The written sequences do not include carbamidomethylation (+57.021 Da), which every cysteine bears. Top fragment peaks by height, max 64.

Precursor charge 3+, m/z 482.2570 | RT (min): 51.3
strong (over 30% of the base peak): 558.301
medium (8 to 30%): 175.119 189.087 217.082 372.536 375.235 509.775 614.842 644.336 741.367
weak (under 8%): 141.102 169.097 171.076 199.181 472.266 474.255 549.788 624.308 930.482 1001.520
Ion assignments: 558.301 [y(10)++]; 217.082 [b(2)+]; 375.235 [y(3)+]; 175.119 [y(1)+]; 509.775 [y(9)++]; 644.336 [y(6)+]; 614.842 [y(11)++]; 372.536 [y(10)+++]; 189.087 [a(2)+]; 549.788 [y(10)-NH3++]; 474.255 [y(8)++]; 169.097 [int. PA]; 141.102 [int. PA-CO]; 930.482 [y(8)-NH3+]; 1001.520 [y(9)-NH3+]; 472.266 [int. PAFR]
Proposed peptide: TDIPAFRPGDTVR
ID confidence: very strong
PTMs: none; Formula: C63H101N19O20; Calculated mass: 1443.7470 Da; Error: +1.5 ppm; Matched intensity: 91%; Bonds covered: 7 of 12; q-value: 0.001; Observed mass: 1443.749 Da; Residues whose order the peaks leave open: T1-D2, F6-R7, P8-D10, T11-V12

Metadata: Conditions of this sample: organism: Homo sapiens (ancient); material: dental calculus; extract: demineralized, SP3 protein extraction. Proteolytic enzyme: trypsin. The instrument was Q Exactive.